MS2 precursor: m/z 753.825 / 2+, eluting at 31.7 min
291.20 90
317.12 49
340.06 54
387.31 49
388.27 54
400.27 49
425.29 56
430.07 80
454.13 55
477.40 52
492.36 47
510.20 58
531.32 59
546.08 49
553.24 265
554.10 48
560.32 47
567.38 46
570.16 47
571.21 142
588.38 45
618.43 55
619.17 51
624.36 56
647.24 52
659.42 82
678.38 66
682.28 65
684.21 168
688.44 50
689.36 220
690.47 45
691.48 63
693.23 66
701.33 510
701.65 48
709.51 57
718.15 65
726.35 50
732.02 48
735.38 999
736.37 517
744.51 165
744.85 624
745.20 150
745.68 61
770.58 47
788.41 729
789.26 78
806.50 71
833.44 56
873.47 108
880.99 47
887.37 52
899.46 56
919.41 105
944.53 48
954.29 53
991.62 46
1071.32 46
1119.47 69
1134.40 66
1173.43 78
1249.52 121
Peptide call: QEDGGTMSPSEAAAR (confident)
Modifications: none | Chemical formula: C58H95N19O26S | Calculated monoisotopic mass: 1505.6416 Da | Matched intensity: 38% | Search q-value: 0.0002 | Protein match: HECT-type E3 ubiquitin transferase (AB1Y20_007617, A0AB34IW00) | Location: 1050-1064 | Protein's organism: Prymnesium parvum | Neutral mass: 1505.635 Da | Residues whose order the peaks leave open: Q1-E2, G5-T6, P9-E11, A13-R15
Fragment ions:
291.20 90 ?
317.12 49 y3
340.06 54 ?
387.31 49 ?
388.27 54 y4
400.27 49 ?
425.29 56 ?
430.07 80 b4
454.13 55 ?
477.40 52 ?
492.36 47 ?
510.20 58 ?
531.32 59 ?
546.08 49 ?
553.24 265 ?
554.10 48 ?
560.32 47 ?
567.38 46 ?
570.16 47 b6-H2O
571.21 142 b6-NH3
588.38 45 b6
618.43 55 ?
619.17 51 ?
624.36 56 ?
647.24 52 ?
659.42 82 ?
678.38 66 ?
682.28 65 ?
684.21 168 y7-NH3
688.44 50 ?
689.36 220 ?
690.47 45 ?
691.48 63 ?
693.23 66 ?
701.33 510 y7
701.65 48 ?
709.51 57 ?
718.15 65 ?
726.35 50 ?
732.02 48 ?
735.38 999 ?
736.37 517 ?
744.51 165 ?
744.85 624 prec-H2O^2
745.20 150 ?
745.68 61 ?
770.58 47 ?
788.41 729 y8
789.26 78 ?
806.50 71 ?
833.44 56 ?
873.47 108 ?
880.99 47 ?
887.37 52 ?
899.46 56 ?
919.41 105 y9
944.53 48 ?
954.29 53 ?
991.62 46 ?
1071.32 46 ?
1119.47 69 b11
1134.40 66 y12
1173.43 78 b12-NH3
1249.52 121 y13

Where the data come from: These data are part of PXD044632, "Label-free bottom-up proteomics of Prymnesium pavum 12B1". Sampled organism(s): Prymnesium parvum. Sample details: strain: 12B1; material: lyophilized cell pellet; extract: tryptic peptides (urea/SDS lysate). The proteins were cleaved with trypsin. Instrument: Orbitrap Fusion, CID. Fragments were measured at unit resolution, so match them within 0.5 m/z.